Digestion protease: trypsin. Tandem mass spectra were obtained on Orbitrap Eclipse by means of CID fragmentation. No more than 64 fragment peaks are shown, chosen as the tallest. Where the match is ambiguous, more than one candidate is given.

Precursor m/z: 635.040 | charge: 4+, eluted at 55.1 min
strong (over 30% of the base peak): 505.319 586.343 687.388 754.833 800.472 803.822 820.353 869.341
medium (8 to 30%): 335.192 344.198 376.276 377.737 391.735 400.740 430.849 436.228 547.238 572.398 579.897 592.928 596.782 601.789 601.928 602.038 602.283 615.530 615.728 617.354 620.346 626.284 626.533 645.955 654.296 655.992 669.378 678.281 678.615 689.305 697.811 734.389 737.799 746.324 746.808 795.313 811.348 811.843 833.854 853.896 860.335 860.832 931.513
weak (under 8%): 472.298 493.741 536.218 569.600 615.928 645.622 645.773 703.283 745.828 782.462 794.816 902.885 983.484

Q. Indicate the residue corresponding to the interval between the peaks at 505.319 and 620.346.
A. A gap of 115.027 fits aspartate (D), residue mass 115.027.

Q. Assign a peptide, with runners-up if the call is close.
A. [TMT6plex]-EINTIMNSDHS[Phospho]DHNDEK[TMT6plex] (prob. 0.98)

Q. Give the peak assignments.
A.
- 376.276: y(1)
- 430.849: y(8)+++
- 436.228: y(5)++
- 472.298: b(2)
- 493.741: y(6)++
- 505.319: y(2)
- 536.218: y(11)+++
- 579.897: y(12)+++
- 586.343: b(3)
- 596.782: y(8)-H3PO4++
- 601.928: b(13)+++
- 620.346: y(3)
- 645.773: y(8)++
- 654.296: y(9)-H3PO4++
- 669.378: b(4)-H2O
- 678.281: b(15)+++
- 678.615: b(15)+++ 13C
- 687.388: b(4)
- 697.811: y(10)-H3PO4++
- 703.283: y(9)++
- 734.389: y(4)
- 737.799: y(10)-H2O++
- 754.833: y(11)-H3PO4++
- 782.462: b(5)-H2O
- 794.816: y(11)-H2O++
- 795.313: y(11)-NH3++
- 800.472: b(5)
- 803.822: y(11)++
- 820.353: y(12)-H3PO4++
- 833.854: b(12)++
- 860.335: y(12)-H2O++
- 860.832: y(12)-NH3++
- 869.341: y(12)++
- 931.513: b(6)

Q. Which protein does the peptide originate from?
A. Uncharacterized protein (PF3D7_1419400, Q8ILQ6), residues 1230 to 1246.

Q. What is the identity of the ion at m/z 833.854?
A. At m/z 833.854: b(12)++, corresponding to the first 12 residues (EINTIMNSDHSD), charge 2+.

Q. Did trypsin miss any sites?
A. There are none.